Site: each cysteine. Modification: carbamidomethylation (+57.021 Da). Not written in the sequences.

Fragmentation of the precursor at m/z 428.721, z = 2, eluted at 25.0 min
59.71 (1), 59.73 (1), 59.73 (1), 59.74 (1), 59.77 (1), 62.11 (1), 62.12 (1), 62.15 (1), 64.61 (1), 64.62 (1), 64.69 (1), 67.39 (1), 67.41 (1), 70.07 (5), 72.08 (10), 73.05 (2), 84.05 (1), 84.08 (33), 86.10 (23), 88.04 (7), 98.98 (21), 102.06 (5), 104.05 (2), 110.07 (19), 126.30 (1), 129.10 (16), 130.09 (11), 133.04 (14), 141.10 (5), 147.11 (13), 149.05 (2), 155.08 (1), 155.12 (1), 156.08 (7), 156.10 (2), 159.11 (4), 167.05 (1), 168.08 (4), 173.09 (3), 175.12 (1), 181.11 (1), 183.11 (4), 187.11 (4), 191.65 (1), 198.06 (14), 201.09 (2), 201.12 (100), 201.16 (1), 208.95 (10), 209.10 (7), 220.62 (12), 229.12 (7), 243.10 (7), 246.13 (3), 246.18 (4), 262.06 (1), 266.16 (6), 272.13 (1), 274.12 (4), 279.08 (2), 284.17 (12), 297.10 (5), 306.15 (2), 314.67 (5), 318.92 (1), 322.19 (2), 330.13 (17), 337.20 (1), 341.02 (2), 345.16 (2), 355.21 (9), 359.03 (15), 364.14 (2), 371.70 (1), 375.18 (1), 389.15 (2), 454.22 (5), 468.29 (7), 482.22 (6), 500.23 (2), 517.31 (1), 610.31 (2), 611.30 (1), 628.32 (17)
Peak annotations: 147.11: y1+; 284.17: y2+; 355.21: y3+; 468.29: y4+; 628.32: y5+; 314.67: y5++; 229.12: b2+; 389.15: b3+; 129.10: y1-H2O+; 130.09: y1-NH3+; 266.16: y2-H2O+; 337.20: y3-H2O+; 611.30: y5-NH3+; 306.15: y5-NH3++; 88.04: a1+; 201.12: a2+; 181.11: internal AH-CO; 209.10: internal AH; 246.13: internal IC-CO; 274.12: internal IC; 322.19: internal LAH; 345.16: internal CLA; 482.22: internal CLAH; 84.08: Imm-K-NH3; 86.10: Imm-L/I; 110.07: Imm-H; 133.04: Imm-C(cam)
Top hit: DICLAHK
P(correct): 0.99
Modifications: only the fixed ones | Matched intensity: 61% | Stretches of unproven order: D1-I2

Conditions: The sample originates from Drosophila melanogaster. Sample conditions: material: flight muscle. Digestion protease: trypsin. Note that the data were acquired on Q Exactive HF with HCD fragmentation.